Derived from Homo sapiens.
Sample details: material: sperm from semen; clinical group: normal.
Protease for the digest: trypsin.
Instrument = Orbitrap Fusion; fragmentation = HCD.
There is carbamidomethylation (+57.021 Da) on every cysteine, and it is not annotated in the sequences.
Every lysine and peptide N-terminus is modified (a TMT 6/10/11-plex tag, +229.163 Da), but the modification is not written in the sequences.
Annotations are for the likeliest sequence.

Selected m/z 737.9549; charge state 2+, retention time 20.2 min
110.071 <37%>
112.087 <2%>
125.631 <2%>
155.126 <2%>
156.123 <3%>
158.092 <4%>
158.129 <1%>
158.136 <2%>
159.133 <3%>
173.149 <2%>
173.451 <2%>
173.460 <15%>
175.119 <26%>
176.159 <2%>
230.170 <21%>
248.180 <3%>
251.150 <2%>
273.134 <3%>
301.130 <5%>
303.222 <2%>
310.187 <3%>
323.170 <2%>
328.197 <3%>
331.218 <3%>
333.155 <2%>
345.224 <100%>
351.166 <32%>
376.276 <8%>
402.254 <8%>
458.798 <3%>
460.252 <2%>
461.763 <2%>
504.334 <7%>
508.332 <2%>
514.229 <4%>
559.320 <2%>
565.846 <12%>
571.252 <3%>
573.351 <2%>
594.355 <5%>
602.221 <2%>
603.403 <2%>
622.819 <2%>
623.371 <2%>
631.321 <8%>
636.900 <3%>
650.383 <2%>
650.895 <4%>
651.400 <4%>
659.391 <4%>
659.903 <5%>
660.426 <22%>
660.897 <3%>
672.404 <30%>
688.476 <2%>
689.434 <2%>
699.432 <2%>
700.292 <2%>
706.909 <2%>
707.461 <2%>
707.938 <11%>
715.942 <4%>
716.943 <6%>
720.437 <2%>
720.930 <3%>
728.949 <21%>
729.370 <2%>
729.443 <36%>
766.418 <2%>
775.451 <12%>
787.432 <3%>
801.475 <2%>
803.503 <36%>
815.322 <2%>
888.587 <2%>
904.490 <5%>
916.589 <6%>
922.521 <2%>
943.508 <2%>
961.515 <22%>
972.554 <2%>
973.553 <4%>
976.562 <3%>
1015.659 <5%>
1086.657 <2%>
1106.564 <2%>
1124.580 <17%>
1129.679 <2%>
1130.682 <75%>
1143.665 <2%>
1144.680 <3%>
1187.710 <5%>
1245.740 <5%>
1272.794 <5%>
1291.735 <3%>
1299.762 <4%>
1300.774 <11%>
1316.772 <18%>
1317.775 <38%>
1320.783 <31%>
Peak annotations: 175.119 is y1 +R; 345.224 is y3 +GL; 460.252 is y4 +N[+0.9840]; 559.320 is y5 +V; 672.404 is y6 +I; 787.432 is y7 +D; 1144.680 is y8 +K; 331.218 is b1 +T; 688.476 is b2 +K; 803.503 is b3 +D; 916.589 is b4 +I; 458.798 is b4^2; 1015.659 is b5 +V; 508.332 is b5^2; 1130.682 is b6 +N[+0.9840]; 565.846 is b6^2; 1187.710 is b7 +G; 594.355 is b7^2; 650.895 is b8^2 +L; 158.092 is y1-NH3; 328.197 is y3-NH3; 303.222 is a1; 888.587 is a4; 728.949 is parent-H2O^2; 729.443 is parent-NH3^2; 112.087 is imm R-NH3; 230.170 is whole tag; 651.400 is b8^2 M+1
First choice: TKDIVN[+0.9840]GLR
ID confidence: 99%
Other candidates: none close
Elemental formula: C59[13C]8H117N15[15N]2O19; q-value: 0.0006; Protein's organism: Homo sapiens; Order not fixed by the main ion series: none